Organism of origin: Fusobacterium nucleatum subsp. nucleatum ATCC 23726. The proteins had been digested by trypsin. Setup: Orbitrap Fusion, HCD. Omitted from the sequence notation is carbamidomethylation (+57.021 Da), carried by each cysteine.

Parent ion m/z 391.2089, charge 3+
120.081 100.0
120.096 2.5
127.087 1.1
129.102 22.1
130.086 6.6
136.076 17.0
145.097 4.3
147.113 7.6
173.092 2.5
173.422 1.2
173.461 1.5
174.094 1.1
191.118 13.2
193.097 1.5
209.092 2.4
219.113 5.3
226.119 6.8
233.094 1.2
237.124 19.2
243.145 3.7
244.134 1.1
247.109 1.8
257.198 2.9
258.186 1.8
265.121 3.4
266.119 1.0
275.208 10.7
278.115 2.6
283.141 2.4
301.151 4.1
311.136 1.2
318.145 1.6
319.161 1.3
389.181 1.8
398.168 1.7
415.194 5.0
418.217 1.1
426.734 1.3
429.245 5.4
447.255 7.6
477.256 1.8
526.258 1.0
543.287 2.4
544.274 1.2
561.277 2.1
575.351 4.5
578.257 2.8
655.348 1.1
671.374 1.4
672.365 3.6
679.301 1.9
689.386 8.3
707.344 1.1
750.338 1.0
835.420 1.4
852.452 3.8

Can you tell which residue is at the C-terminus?
Residue: lysine (K).

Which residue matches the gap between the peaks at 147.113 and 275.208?
That is a gap of 128.095, so it matches lysine (K) (residue mass 128.095).

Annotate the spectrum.
120.08 -> F immonium, 129.10 -> y1-18, 130.09 -> y1-17, 136.08 -> Y immonium, 145.10 -> int(AT-28), 147.11 -> y1, 173.09 -> int(AT), 191.12 -> a2, 219.11 -> b2, 237.12 -> int(TY-28), 243.15 -> int(NK), 247.11 -> int(TY-18), 257.20 -> y2-18, 265.12 -> int(TY), 275.21 -> y2, 278.12 -> int(YN), 301.15 -> int(KGD), 415.19 -> int(NKGD), 418.22 -> y7-17^2+, 426.73 -> y7^2+, 429.25 -> y4-18, 447.26 -> y4, 477.26 -> y8^2+, 575.35 -> y5, 672.37 -> y6-17, 707.34 -> b6-18, 852.45 -> y7

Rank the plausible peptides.
FATYNKGDKK (confidence 99%)

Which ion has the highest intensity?
You are looking at F immonium at m/z 120.081, which corresponds to the immonium ion of phenylalanine.